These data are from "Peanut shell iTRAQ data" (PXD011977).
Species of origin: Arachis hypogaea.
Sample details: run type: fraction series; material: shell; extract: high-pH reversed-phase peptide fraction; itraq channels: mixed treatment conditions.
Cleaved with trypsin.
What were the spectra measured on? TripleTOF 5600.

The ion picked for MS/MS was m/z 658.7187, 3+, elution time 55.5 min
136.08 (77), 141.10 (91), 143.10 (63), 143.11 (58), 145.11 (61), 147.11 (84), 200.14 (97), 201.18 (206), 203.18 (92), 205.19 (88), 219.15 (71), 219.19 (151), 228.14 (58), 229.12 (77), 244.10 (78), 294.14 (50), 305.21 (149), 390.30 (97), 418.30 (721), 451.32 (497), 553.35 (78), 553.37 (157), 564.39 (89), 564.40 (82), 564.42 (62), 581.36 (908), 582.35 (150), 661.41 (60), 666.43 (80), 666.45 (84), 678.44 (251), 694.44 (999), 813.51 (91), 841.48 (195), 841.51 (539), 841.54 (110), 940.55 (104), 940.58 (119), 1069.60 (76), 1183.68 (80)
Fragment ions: 451.32 = y1 | 564.40 = y2 | 678.44 = y3 | 418.30 = b1 | 581.36 = b2 | 694.44 = b3 | 841.51 = b4 | 940.58 = b5 | 1183.68 = b7 | 661.41 = y3-17 | 390.30 = a1 | 553.37 = a2 | 666.45 = a3 | 229.12 = int VE | 136.08 = immonium Y | 305.21 = whole tag
Possible peptides:
1. [+304.2054]-LYLFVENINLK[+304.2054] - almost certain
PTMs: an iTRAQ 8-plex tag on the N-terminus and an iTRAQ 8-plex tag on K11 | Precursor mass error: -23.7 ppm | Intensity explained: 68% | Bond coverage: 9 of 10 | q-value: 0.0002 | Source protein: Uncharacterized protein (Ahy_A01g004696, A0A445EWU9) | Neutral mass: 1973.134 Da